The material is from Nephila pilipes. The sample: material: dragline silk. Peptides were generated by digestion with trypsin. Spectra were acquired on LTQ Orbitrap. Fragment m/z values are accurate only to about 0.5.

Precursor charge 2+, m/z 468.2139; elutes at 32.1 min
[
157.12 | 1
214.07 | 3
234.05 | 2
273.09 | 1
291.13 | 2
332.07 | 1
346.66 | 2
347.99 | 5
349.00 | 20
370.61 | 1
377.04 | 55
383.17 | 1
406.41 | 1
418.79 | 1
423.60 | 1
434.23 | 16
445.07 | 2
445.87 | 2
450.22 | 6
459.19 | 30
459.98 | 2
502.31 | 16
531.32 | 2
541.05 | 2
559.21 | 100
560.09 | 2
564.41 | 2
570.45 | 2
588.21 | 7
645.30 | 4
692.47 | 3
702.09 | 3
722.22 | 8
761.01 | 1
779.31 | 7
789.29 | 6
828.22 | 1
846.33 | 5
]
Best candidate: GVGYGPGGGSGA
Match probability: 0.99
Modified residues: none
Formula: C39H58N12O15
Precursor mass error: -1.3 ppm
Intensity explained: 89%
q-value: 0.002
Measured neutral mass: 934.413 Da
Stretches of unproven order: G1-V2
Peak identities: 214.07 [b3]; 234.05 [y3]; 291.13 [y4]; 347.99 [y5]; 349.00 [a4]; 377.04 [b4]; 434.23 [b5]; 459.19 [precursor-H2O^2]; 502.31 [y7]; 531.32 [b6]; 541.05 [y8-H2O]; 559.21 [y8]; 560.09 [y8+i]; 588.21 [b7]; 645.30 [b8]; 722.22 [y9]; 779.31 [y10]; 789.29 [b10]; 846.33 [b11]